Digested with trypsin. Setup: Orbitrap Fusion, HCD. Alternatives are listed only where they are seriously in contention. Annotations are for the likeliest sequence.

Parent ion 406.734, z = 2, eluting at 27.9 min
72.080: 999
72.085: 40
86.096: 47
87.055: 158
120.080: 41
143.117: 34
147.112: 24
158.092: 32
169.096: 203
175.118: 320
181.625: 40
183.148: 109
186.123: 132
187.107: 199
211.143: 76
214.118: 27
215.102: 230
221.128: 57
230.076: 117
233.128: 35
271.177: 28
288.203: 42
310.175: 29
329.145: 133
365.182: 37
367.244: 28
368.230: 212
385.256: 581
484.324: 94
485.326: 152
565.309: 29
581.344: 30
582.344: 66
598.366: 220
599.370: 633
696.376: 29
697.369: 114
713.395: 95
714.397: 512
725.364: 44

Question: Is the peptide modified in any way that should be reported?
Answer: No modification to report.

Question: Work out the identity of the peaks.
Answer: immonium V at 72.08, immonium L/I at 86.10, immonium N at 87.06, y1-NH3 at 158.09, y1 at 175.12, int. PI-CO at 183.15, int. NV-CO at 186.12, a2 at 187.11, int. PI at 211.14, int. NV at 214.12, b2 at 215.10, int. DN at 230.08, y2-NH3 at 271.18, y2 at 288.20, b3 at 329.15, y3-H2O at 367.24, y3-NH3 at 368.23, y3 at 385.26, y4 at 484.32, y5-NH3 at 581.34, y5 at 598.37, y6 at 713.40

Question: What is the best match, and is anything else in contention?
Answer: VDNVPIR
Assignment confidence: 0.99

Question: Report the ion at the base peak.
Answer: The peak at m/z 72.080 belongs to immonium V, i.e. the immonium ion of valine.

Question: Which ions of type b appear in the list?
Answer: b2 and b3.

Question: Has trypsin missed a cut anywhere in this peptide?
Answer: Count: 0.